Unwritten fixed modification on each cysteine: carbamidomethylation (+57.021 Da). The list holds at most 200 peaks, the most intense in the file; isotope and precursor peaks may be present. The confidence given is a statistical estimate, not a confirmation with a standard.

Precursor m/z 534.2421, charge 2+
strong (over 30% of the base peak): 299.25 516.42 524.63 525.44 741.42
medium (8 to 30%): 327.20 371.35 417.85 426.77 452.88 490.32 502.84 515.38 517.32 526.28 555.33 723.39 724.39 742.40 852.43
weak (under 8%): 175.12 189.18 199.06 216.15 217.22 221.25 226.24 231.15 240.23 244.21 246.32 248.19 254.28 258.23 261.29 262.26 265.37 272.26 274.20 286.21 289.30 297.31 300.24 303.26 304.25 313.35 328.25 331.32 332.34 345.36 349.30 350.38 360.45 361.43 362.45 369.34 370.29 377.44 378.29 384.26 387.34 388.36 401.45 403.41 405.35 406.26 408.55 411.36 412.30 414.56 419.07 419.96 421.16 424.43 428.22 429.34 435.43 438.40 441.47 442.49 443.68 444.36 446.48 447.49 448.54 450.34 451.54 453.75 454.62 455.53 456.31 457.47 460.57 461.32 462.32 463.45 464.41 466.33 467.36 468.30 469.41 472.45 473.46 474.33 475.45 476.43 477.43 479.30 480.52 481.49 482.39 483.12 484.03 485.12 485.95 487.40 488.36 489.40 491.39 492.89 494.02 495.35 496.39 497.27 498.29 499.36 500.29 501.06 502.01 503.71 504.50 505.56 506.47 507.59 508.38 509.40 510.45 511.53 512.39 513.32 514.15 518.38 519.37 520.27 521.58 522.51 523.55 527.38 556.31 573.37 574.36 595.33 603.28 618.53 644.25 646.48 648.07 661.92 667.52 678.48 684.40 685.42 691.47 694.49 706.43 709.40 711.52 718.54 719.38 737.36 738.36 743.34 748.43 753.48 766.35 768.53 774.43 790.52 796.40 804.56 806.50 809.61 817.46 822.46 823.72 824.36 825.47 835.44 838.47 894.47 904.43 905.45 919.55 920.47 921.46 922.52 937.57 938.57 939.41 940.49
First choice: YYGESHSPK
Confidence: almost certain, 99%
Close rivals: n/a
Molecular formula: C48H66N12O16
Monoisotopic mass: 1066.4720 Da
Intensity explained: 47%
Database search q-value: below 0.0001
Observed mass: 1066.470 Da
Residues the ladder does not order: P8-K9
Fragment annotation: 244.21 [y2]; 299.25 [a2]; 327.20 [b2]; 331.32 [y3]; 371.35 [y7++]; 384.26 [b3]; 452.88 [y8++]; 468.30 [y4]; 513.32 [b4]; 514.15 [b4 13C]; 525.44 [precursor-H2O++]; 555.33 [y5]; 556.31 [y5 13C]; 684.40 [y6]; 685.42 [y6 13C]; 723.39 [y7-H2O]; 724.39 [y7-NH3]; 737.36 [b6]; 738.36 [b6 13C]; 741.42 [y7]; 742.40 [y7 13C]; 824.36 [b7]; 825.47 [b7 13C]; 904.43 [y8]; 905.45 [y8 13C]

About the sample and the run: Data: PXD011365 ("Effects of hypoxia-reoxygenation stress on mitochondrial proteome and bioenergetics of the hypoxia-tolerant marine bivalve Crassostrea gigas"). The sample is from Magallana gigas. Experimental condition: material: gill mitochondria; extract: phosphoprotein-enriched mitochondrial proteins. Proteolysis: trypsin. Fragment m/z values are accurate only to about 0.5.